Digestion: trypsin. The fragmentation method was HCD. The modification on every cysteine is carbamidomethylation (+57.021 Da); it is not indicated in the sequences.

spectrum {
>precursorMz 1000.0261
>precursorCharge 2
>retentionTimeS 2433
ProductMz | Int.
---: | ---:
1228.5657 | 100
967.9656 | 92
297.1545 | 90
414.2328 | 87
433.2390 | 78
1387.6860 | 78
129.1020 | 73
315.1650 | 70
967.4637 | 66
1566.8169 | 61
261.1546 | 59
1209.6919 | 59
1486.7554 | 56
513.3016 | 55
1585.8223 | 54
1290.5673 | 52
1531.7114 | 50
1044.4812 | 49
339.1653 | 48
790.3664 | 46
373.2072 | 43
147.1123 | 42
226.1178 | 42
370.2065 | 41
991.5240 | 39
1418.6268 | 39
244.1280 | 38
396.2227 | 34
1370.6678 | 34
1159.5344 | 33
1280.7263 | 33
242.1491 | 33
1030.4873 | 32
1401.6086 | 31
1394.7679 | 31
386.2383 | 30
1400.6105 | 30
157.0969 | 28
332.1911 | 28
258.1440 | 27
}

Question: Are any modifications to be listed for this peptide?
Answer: No, there is none to report.

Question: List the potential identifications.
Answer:
1) GVSAVVVGADRVVANGDTANK - secure

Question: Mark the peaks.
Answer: [(129.1020, "a(2)"), (147.1123, "y(1)"), (157.0969, "b(2)"), (226.1178, "b(3)-18"), (244.1280, "b(3)"), (258.1440, "int VSA"), (261.1546, "y(2)"), (297.1545, "b(4)-18"), (315.1650, "b(4)"), (332.1911, "y(3)"), (386.2383, "a(5)"), (396.2227, "b(5)-18"), (414.2328, "b(5)"), (433.2390, "y(4)"), (513.3016, "b(6)"), (790.3664, "y(8)"), (1209.6919, "b(13)"), (1280.7263, "b(14)"), (1370.6678, "y(14)-17"), (1387.6860, "y(14)"), (1394.7679, "b(15)"), (1486.7554, "y(15)"), (1566.8169, "b(17)"), (1585.8223, "y(16)")]

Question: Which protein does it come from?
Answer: Methylthioribose-1-phosphate isomerase (MRI1, Q9BV20), residues 239 to 259.

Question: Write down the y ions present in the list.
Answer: y1, y2, y3, y4, y8, y14, y15 and y16.

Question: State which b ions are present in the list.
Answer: b2, b3, b4, b5, b6, b13, b14, b15 and b17.

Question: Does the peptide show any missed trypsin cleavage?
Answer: The number of missed sites is 1: after R11.